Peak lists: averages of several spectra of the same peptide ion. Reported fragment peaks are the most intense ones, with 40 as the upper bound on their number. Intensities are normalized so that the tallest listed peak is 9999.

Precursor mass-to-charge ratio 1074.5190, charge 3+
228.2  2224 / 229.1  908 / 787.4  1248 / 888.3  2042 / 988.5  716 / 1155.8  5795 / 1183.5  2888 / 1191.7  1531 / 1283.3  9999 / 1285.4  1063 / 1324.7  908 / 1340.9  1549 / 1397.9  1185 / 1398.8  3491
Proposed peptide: VVN[+0.9840]IDDPSAPFFAAQGGHDVPVVTYSFENK
ID confidence: possible
Other contenders: VVNIDDPSAPFFAAQ[+0.9840]GGHDVPVVTYSFENK (unlikely)
The doubt is over which residue is modified.
Peaks accounted for, taking the likeliest candidate:
1283.3,y24 2+
1155.8,y21 2+
1183.5,y10
888.3,y7
1340.9,y25 2+
787.4,y6
1397.9,y12 or y26 2+

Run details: Material from Zea mays was analysed. The fragments were produced by HCD. Fragment masses are of low resolution, good to about 0.5 m/z.